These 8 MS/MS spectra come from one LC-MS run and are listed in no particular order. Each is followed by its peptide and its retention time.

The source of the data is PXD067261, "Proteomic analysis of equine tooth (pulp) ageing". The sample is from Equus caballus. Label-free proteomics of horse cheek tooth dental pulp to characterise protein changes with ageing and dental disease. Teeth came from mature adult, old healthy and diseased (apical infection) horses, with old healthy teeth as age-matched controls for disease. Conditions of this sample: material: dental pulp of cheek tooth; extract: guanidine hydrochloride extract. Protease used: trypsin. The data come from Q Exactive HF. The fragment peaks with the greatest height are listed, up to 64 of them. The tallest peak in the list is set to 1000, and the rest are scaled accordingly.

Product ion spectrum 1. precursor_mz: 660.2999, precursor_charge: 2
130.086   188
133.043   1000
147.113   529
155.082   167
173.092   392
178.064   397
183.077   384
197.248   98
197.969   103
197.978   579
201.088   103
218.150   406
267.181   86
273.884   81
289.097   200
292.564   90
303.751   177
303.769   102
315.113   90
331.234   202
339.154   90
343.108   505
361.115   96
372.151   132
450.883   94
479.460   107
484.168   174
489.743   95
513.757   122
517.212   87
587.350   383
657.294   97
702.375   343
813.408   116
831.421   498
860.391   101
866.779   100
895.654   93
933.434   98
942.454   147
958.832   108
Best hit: EAC[+57.0215]QEDGAQIAK (near certain, 99%)
Fragment matches: y1-NH3 at 130.086 | immonium C(cam) at 133.043 | y1 at 147.113 | a2 at 173.092 | b2-H2O at 183.077 | b2 at 201.088 | y2 at 218.150 | internal C[+57.0215]Q at 289.097 | y3 at 331.234 | b3-H2O at 343.108 | b3 at 361.115 | internal DGAQ at 372.151 | y6 at 587.350 | y7 at 702.375 | y8-H2O at 813.408 | y8 at 831.421 | y9-NH3 at 942.454
RT: 22.4 min

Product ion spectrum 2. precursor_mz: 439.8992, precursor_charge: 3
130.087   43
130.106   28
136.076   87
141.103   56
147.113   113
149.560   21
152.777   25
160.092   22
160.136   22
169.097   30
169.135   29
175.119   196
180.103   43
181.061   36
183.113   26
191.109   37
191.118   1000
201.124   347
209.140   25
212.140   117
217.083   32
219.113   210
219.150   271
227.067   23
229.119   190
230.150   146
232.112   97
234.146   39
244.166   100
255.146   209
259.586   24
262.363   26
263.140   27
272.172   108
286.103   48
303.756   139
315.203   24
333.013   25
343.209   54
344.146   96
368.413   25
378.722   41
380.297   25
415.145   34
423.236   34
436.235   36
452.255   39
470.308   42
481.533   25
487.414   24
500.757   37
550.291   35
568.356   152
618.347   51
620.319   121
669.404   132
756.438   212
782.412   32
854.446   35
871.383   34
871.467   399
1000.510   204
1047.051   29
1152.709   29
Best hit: AFVEDSTKPAPR (near certain, 99%)
Fragment matches: internal PA-CO at 141.103 | internal PA at 169.097 | y1 at 175.119 | a2 at 191.118 | internal VE-CO at 201.124 | internal TK-H2O at 212.140 | b2 at 219.113 | internal VE at 229.119 | internal TK at 230.150 | y2-NH3 at 255.146 | y2 at 272.172 | y3 at 343.209 | internal VED at 344.146 | y7++ at 378.722 | y4-NH3 at 423.236 | y8++ at 436.235 | y9++ at 500.757 | y10++ at 550.291 | y5 at 568.356 | y6 at 669.404 | y7 at 756.438 | y8 at 871.467 | y9 at 1000.510
RT: 24.9 min

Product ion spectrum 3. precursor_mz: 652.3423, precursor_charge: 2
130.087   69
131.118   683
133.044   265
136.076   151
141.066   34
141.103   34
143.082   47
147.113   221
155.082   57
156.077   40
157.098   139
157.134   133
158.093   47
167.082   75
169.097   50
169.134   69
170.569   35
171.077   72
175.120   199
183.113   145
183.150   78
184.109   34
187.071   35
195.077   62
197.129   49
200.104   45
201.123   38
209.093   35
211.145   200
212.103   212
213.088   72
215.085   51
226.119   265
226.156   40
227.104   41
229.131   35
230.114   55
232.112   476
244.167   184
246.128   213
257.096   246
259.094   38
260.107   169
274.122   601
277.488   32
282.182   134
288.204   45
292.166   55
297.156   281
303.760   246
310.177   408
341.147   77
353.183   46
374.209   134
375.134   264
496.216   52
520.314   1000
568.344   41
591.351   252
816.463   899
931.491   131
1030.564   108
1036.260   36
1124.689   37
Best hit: IC[+57.0215]VDPQAPLYK (near certain, 99%)
Fragment matches: y1-NH3 at 130.087 | immonium C(cam) at 133.044 | immonium Y at 136.076 | internal AP-CO at 141.103 | y1 at 147.113 | internal AP at 169.097 | internal PL-CO at 183.150 | internal QA at 200.104 | internal PL at 211.145 | internal DP at 213.088 | internal PQ at 226.119 | internal C[+57.0215]V-CO at 232.112 | a2 at 246.128 | internal C[+57.0215]V at 260.107 | b2 at 274.122 | internal APL at 282.182 | y2-H2O at 292.166 | internal PQA at 297.156 | y2 at 310.177 | internal DPQ at 341.147 | internal PLY at 374.209 | internal C[+57.0215]VD at 375.134 | y4 at 520.314 | y5 at 591.351 | y7 at 816.463 | y8 at 931.491 | y9 at 1030.564
RT: 44.1 min

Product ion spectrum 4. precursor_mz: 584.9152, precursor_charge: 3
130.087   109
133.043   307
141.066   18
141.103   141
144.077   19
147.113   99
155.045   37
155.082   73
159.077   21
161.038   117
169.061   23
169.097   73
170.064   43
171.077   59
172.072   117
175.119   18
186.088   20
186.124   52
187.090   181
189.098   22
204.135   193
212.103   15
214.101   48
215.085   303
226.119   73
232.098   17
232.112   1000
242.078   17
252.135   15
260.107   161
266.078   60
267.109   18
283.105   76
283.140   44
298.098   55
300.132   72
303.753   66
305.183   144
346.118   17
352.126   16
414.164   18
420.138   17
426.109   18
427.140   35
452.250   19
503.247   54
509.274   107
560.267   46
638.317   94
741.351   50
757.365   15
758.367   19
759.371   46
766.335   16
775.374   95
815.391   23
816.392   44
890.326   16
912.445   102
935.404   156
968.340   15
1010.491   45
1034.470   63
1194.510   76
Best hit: C[+57.0215]VNGQC[+57.0215]VC[+57.0215]HEGFTGK (near certain, 99%)
Fragment matches: y1-NH3 at 130.087 | a1 at 133.043 | internal TG-H2O at 141.066 | y1 at 147.113 | internal TG at 159.077 | internal GQ at 186.088 | y2-H2O at 186.124 | y2 at 204.135 | a2 at 232.112 | b2 at 260.107 | internal HE at 267.109 | internal C[+57.0215]H at 298.098 | internal NGQ at 300.132 | y3 at 305.183 | internal GQC[+57.0215] at 346.118 | internal C[+57.0215]VC[+57.0215] at 420.138 | internal C[+57.0215]HE at 427.140 | y4 at 452.250 | y5 at 509.274 | y6 at 638.317 | y7-H2O at 757.365 | y7 at 775.374 | y8 at 935.404 | y9 at 1034.470 | y10 at 1194.510
Likely co-fragmented peptide: NGETGPQGPPGPTGPSGDK (3+), giving b2 at 172.072 | y5 at 503.247 | y6 at 560.267 | y8 at 758.367 | y9 at 815.391 | y10 at 912.445
RT: 27.6 min

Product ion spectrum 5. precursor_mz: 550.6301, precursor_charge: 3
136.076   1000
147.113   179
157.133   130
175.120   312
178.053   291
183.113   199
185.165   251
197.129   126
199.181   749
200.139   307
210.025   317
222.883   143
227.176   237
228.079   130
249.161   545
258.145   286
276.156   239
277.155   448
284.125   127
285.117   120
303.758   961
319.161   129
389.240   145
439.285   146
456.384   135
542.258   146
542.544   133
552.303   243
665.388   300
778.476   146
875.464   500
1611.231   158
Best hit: NLDQASGSVLLYLEK (near certain, 99%)
Fragment matches: immonium Y at 136.076 | y1 at 147.113 | a2 at 200.139 | y2-H2O at 258.145 | y2 at 276.156 | y3 at 389.240 | b5 at 542.258 | y4 at 552.303 | y5 at 665.388 | y6 at 778.476
RT: 63.1 min

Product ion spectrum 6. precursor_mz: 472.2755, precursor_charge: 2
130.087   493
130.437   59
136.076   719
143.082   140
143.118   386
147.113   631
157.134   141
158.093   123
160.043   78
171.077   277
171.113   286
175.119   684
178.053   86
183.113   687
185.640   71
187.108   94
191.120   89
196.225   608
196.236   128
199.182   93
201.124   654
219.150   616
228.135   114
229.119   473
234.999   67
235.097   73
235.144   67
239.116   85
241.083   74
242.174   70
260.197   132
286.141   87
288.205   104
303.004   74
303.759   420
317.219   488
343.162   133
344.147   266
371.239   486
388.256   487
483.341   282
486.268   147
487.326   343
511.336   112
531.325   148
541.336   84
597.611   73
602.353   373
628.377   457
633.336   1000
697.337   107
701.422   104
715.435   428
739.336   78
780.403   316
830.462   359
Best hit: LDLDVAGLK (very likely, 90%)
Fragment matches: y1-NH3 at 130.087 | y1 at 147.113 | a2 at 201.124 | internal VAG at 228.135 | b2 at 229.119 | y2 at 260.197 | internal DVA at 286.141 | y3 at 317.219 | internal DVAG at 343.162 | internal DLD at 344.147 | y4 at 388.256 | y5 at 487.326 | y6 at 602.353 | y7 at 715.435 | y8 at 830.462
RT: 51.5 min

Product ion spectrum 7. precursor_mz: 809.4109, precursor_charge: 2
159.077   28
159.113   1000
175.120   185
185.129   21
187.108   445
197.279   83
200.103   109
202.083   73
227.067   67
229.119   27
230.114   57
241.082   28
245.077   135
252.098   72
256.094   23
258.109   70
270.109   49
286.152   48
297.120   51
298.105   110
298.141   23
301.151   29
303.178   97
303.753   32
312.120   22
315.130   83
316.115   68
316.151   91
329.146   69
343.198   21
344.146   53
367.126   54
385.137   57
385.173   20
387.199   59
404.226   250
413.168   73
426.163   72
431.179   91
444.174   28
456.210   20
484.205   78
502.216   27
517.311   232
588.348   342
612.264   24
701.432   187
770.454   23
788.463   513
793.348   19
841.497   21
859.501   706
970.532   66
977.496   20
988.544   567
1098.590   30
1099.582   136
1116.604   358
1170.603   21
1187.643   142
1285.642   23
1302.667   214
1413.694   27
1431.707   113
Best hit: SVEDAQEASLALTQR (near certain, 99%)
Fragment matches: internal AS at 159.077 | a2 at 159.113 | y1 at 175.120 | internal LA at 185.129 | b2 at 187.108 | internal AQ at 200.103 | internal ED-H2O at 227.067 | internal VE at 229.119 | internal TQ at 230.114 | internal ED at 245.077 | internal QE at 258.109 | y2-NH3 at 286.152 | internal EDA-H2O at 298.105 | b3-H2O at 298.141 | y2 at 303.178 | internal DAQ at 315.130 | internal EDA at 316.115 | b3 at 316.151 | internal AQE at 329.146 | internal LTQ at 343.198 | internal VED at 344.146 | y3-NH3 at 387.199 | y3 at 404.226 | b4-H2O at 413.168 | b4 at 431.179 | internal EDAQ at 444.174 | b5-H2O at 484.205 | b5 at 502.216 | y4 at 517.311 | y5 at 588.348 | b6-H2O at 612.264 | y6 at 701.432 | y7-H2O at 770.454 | y7 at 788.463 | y8-H2O at 841.497 | y8 at 859.501 | y9-H2O at 970.532 | y9 at 988.544 | y10-H2O at 1098.590 | y10-NH3 at 1099.582 | y10 at 1116.604 | y11-NH3 at 1170.603 | y11 at 1187.643 | y12-NH3 at 1285.642 | y12 at 1302.667 | y13-H2O at 1413.694 | y13 at 1431.707
RT: 44.4 min

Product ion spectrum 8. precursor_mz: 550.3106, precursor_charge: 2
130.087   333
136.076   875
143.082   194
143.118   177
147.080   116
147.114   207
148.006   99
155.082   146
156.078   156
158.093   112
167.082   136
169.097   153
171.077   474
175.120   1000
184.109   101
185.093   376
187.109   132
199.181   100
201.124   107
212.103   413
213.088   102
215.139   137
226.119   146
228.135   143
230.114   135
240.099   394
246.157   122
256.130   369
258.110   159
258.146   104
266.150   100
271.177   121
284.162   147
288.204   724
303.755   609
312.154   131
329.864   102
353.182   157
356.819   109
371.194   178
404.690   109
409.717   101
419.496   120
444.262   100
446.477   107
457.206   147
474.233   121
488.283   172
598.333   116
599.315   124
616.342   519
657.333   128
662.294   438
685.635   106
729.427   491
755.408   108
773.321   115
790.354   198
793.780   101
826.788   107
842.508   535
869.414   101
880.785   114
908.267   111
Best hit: QELIQAEIR (near certain, 99%)
Fragment matches: y1-NH3 at 158.093 | y1 at 175.120 | a2 at 230.114 | b2-H2O at 240.099 | b2 at 258.110 | y2-NH3 at 271.177 | y2 at 288.204 | b3-H2O at 353.182 | b3 at 371.194 | y4 at 488.283 | y5-H2O at 598.333 | y5-NH3 at 599.315 | y5 at 616.342 | y6 at 729.427 | y7 at 842.508
RT: 39.3 min